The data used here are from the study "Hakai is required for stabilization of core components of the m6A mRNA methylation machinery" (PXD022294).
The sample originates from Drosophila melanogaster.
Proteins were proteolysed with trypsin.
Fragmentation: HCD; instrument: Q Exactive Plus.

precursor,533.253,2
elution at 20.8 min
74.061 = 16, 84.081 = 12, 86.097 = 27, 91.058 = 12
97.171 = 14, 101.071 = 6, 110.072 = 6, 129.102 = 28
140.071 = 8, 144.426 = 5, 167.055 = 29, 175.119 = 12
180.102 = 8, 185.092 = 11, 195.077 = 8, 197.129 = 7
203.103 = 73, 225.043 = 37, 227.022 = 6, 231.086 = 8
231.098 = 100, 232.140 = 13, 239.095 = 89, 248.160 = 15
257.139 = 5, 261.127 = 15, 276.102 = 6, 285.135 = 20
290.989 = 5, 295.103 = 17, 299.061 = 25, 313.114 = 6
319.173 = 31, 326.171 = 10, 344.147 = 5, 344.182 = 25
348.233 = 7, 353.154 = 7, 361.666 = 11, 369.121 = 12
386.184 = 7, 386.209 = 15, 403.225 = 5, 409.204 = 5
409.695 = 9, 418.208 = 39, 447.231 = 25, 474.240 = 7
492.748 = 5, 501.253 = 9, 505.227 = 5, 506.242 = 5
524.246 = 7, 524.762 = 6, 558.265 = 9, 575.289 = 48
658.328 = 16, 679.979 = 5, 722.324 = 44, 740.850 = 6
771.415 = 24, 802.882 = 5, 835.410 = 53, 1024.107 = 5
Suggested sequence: TELM(ox)QQSGR
Confidence in the match: near certain, 99%
Modifications: oxidation on M4
Chemical formula: C41H72N14O17S
Calculated mass: 1064.4921 Da
Cleavages seen: 7 of 8
Order not fixed by the main ion series: T1-E2
Fragment matches: 231.098: b2; 203.103: a2; 835.410: y7; 575.289: y5; 722.324: y6; 418.208: y7++; 319.173: y3; 86.097: Imm-L/I; 447.231: y4; 344.182: b3; 771.415: y7-CH4SO; 658.328: y6-CH4SO; 74.061: a1; 386.209: y7-CH4SO++; 261.127: internal LM(ox); 232.140: y2; 175.119: y1; 361.666: y6++; 326.171: b3-H2O; 409.695: y7-NH3++; 501.253: precursor-CH4SO++; 558.265: y5-NH3; 524.246: precursor-H2O++; 353.154: y6-NH3++; 276.102: internal M(ox)Q; 101.071: Imm-Q; 409.204: y7-H2O++